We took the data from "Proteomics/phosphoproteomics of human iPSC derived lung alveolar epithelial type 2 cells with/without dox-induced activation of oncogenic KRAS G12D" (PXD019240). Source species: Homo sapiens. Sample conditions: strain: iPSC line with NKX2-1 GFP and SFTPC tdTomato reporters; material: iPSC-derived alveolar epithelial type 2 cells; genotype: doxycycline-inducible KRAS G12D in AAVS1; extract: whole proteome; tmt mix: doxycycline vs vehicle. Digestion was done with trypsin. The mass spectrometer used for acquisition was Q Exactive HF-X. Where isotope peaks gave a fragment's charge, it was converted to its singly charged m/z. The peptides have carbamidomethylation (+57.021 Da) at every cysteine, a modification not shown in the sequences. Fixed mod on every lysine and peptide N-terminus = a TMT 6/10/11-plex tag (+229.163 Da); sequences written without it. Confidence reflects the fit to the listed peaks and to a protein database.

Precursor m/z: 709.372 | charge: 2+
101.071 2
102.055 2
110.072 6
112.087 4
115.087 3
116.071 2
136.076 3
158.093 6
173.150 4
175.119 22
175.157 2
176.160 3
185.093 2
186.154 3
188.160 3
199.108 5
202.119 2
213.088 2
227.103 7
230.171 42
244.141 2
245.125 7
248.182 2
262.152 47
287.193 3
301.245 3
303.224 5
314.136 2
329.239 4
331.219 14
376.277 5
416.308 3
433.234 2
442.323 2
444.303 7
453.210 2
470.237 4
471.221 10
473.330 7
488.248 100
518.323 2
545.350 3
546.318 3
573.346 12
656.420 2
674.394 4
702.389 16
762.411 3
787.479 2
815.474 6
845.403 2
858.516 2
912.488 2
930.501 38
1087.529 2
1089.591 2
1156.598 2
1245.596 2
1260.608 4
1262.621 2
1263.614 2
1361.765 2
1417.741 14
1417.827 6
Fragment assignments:
| m/z | ion |
|---|---|
| 175.119 | y1 +R |
| 262.152 | y2 +S |
| 488.248 | y4 +PE |
| 845.403 | y7 +ELD |
| 1087.529 | y9 +LE |
| 331.219 | b1 +T |
| 444.303 | b2 +L |
| 573.346 | b3 +E |
| 702.389 | b4 +E |
| 815.474 | b5 +L |
| 930.501 | b6 +D |
| 1156.598 | b8 +PE |
| 158.093 | y1-NH3 |
| 244.141 | y2-H2O |
| 245.125 | y2-NH3 |
| 470.237 | y4-H2O |
| 471.221 | y4-NH3 |
| 912.488 | b6-H2O |
| 303.224 | a1 |
| 416.308 | a2 |
| 545.350 | a3 |
| 674.394 | a4 |
| 787.479 | a5 |
| 1417.741 | p |
| 185.093 | DP-CO internal |
| 199.108 | PE-CO internal |
| 213.088 | DP internal |
| 227.103 | PE internal |
| 314.136 | PES internal |
| 102.055 | imm E |
| 112.087 | imm R-NH3 |
| 230.171 | tag ion |
Ranking: {"TLEELDPESR": "high"}
Modifications: only the fixed ones
Calculated monoisotopic mass: 1416.7299 Da
Matched intensity: 81%
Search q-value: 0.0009
Observed mass: 1416.729 Da
Residues the ladder does not order: P7-E8